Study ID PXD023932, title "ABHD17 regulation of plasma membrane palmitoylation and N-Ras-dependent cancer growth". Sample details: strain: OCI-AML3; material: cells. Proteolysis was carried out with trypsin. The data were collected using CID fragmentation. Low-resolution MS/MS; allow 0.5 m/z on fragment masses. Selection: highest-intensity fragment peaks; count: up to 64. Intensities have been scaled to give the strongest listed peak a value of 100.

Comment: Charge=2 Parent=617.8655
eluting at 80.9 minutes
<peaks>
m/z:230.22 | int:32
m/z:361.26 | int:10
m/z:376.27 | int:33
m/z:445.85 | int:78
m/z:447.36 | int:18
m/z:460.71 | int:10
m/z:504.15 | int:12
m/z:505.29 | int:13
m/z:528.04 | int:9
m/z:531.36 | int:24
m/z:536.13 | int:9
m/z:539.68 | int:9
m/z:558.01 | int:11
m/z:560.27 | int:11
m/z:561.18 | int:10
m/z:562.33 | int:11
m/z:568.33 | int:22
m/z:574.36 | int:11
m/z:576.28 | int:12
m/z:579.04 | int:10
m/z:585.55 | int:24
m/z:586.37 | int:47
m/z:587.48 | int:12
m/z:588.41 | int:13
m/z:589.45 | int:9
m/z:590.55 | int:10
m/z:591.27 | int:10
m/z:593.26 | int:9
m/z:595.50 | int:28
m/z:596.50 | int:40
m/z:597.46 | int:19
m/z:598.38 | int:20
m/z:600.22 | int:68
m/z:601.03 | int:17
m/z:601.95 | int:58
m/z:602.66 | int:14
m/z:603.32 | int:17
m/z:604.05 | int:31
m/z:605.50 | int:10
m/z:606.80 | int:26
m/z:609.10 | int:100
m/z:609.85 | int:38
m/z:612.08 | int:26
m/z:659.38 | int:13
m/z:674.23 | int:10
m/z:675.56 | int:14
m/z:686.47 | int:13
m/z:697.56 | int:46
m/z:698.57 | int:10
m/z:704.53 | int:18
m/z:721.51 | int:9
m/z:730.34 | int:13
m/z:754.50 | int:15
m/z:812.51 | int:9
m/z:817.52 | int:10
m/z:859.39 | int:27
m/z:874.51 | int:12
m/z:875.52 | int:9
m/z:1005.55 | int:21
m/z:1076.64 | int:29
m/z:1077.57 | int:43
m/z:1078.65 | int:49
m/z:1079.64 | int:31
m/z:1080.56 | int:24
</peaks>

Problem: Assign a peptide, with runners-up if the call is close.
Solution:
#1 [+229.1629]-GMLQAEK[+229.1629] 95%

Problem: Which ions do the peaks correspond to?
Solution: y1 (376.27), y2 (505.29), y3 (576.28), y4 (704.53), y5 (817.52), b3 (531.36), b4 (659.38), b5 (730.34), b6 (859.39), prec-H2O++ (609.10)

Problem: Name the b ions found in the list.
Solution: b3, b4, b5 and b6.

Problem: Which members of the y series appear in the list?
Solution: y1, y2, y3, y4 and y5.